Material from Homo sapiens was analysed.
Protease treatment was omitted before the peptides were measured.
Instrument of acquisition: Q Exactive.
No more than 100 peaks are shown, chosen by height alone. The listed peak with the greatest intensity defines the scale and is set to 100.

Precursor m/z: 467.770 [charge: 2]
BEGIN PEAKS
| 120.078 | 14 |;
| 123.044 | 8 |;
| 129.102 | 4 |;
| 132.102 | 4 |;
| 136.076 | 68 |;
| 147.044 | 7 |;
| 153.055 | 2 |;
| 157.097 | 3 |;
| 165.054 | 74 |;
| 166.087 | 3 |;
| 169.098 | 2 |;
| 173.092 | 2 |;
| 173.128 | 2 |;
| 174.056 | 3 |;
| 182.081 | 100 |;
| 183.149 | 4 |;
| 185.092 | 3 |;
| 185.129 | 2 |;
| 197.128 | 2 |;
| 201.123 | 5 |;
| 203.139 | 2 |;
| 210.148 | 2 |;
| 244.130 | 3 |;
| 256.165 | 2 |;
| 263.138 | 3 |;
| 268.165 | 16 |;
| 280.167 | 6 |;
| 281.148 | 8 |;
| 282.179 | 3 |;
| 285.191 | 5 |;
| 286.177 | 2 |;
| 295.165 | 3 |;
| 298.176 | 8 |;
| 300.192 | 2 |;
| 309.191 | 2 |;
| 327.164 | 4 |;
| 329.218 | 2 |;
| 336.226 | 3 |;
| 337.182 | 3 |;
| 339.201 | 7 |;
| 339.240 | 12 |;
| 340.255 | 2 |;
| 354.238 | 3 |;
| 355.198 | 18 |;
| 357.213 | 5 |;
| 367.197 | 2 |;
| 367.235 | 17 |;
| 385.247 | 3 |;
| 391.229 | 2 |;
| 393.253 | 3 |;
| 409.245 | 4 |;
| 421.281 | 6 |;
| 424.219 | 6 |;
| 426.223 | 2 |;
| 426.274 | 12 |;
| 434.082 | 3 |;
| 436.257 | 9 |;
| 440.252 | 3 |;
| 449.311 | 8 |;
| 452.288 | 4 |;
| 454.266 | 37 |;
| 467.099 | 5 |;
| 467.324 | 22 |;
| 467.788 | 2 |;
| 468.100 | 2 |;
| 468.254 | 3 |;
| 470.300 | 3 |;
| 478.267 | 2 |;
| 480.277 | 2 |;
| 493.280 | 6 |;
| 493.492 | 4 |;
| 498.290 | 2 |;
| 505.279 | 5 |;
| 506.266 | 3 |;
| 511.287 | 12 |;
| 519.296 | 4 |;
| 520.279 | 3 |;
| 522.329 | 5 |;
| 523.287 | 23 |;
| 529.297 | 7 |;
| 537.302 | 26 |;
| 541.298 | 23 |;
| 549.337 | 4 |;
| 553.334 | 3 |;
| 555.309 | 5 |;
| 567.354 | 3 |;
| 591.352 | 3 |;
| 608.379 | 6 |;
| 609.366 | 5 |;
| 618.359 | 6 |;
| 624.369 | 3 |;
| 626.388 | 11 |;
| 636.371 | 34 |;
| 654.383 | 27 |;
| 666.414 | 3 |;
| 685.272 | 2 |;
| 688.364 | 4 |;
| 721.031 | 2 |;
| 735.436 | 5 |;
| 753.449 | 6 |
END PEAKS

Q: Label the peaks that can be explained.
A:
136.076 imm Y
157.097 a(2)
173.128 int(SL-CO)
182.081 y(1)
185.092 b(2)
201.123 int(SL)
244.130 int(GVS)
263.138 y(2)-H2O
268.165 int(PLG)
280.167 b(3)-H2O
281.148 y(2)
282.179 int(VSL-H2O)
298.176 b(3)
300.192 int(VSL)
355.198 b(4)
357.213 int(LGVS)
367.235 int(PLGV)
426.274 a(5)
436.257 b(5)-H2O
454.266 b(5)
523.287 b(6)-H2O
541.298 b(6)
567.354 int(PLGVSL)
626.388 a(7)
636.371 b(7)-H2O
654.383 b(7)
735.436 b(8)-H2O
753.449 b(8)

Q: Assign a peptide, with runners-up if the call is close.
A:
1. SPLGVSLVY (very strong)